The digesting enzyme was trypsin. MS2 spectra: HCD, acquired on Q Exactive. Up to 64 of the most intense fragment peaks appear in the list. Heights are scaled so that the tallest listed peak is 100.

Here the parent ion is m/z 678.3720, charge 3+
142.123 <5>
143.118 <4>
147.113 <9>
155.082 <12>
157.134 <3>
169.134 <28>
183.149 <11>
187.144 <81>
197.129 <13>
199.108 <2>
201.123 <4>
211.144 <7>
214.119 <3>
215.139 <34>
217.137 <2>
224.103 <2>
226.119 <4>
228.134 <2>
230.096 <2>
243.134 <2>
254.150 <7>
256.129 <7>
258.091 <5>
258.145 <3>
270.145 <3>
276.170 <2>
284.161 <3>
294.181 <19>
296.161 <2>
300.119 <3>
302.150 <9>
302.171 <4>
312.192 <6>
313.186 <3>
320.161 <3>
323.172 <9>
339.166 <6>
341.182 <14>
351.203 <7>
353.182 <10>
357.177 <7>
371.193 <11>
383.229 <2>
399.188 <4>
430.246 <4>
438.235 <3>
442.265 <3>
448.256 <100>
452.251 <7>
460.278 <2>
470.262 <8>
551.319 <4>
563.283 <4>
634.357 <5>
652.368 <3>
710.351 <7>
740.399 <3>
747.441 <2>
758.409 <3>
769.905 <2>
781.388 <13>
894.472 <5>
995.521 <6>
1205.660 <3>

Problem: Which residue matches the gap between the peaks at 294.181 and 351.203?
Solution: With a residue mass of 57.021, glycine (G) matches the gap of 57.022.

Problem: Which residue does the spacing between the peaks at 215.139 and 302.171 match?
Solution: The difference is 87.032, which corresponds to serine (S), residue mass 87.032.

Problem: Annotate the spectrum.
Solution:
147.113 y1 +K
294.181 y2 +F
351.203 y3 +G
448.256 y4 +P
563.283 y5 +D
710.351 y6 +F
781.388 y7 +A
894.472 y8 +L
995.521 y9 +T
1205.660 y11 +PL
215.139 b2 +TI
302.171 b3 +S
276.170 y2-H2O
430.246 y4-H2O
197.129 b2-H2O
284.161 b3-H2O
371.193 b4-H2O
470.262 b5-H2O
187.144 a2
155.082 internal PG
183.149 internal PL-CO
201.123 internal IS
211.144 internal PL
254.150 internal PVG
302.150 internal PGF
312.192 internal PLT
341.182 internal PVGS
383.229 internal SVPV
438.235 internal PVGSP
551.319 internal PVGSPL

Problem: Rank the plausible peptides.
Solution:
#1 TISSVPVGSPLTLAFDPGFK - 0.99